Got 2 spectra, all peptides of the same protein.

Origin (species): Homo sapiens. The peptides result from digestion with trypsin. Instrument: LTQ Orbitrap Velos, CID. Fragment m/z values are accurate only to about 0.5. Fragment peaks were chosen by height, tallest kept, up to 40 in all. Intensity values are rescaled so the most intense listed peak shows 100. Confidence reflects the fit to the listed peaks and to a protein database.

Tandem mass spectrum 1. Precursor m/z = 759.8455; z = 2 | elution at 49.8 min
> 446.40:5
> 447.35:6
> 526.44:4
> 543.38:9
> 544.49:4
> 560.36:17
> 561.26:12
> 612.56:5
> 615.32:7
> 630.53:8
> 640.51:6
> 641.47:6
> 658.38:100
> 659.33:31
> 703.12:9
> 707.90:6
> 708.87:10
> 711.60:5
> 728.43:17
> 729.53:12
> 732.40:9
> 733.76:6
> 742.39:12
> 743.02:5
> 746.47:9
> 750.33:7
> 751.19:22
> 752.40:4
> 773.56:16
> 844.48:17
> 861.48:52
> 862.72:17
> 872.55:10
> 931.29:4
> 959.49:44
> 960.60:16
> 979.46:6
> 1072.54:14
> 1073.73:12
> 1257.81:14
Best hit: NFGQLSVDPNGHSF
ID confidence: almost certain
Fragment assignments:
- y5, 561.26
- y6, 658.38
- y7, 773.56
- y8, 872.55
- y9, 959.49
- y12, 1257.81
- y13^2, 703.12
- b5, 560.36
- b7, 746.47
- b8, 861.48
- y6-NH3, 641.47
- b7-H2O, 728.43
- b8-NH3, 844.48
- b5-NH3 or y5-H2O, 543.38
- y10 or b10, 1072.54
- parent-H2O^2, 751.19
- y6+i, 659.33
- y9+i, 960.60

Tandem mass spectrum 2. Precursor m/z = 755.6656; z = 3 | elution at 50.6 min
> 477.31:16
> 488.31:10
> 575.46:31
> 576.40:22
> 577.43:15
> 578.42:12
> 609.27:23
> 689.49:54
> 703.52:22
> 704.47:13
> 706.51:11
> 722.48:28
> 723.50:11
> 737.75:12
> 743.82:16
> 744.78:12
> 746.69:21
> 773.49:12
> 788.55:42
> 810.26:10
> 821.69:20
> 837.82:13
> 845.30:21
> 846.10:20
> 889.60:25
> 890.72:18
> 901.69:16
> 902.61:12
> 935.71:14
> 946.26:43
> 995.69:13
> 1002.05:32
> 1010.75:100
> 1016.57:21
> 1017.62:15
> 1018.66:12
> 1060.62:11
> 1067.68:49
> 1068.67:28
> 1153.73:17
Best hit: MNESDAHAFDEEWQSEVLK
ID confidence: almost certain
Fragment assignments:
- y4, 488.31
- y5, 575.46
- y6, 703.52
- y14^2, 845.30
- y16^2, 946.26
- y17^2, 1010.75
- y18^2, 1067.68
- y7 or b15^2, 889.60
- y6+i, 704.47

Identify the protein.
Myeloid leukemia factor 1 (MLF1, P58340).

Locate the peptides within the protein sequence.
NFGQLSVDPNGHSF (92-105), MNESDAHAFDEEWQSEVLK (187-205).

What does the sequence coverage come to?
33 of its 268 residues (12%).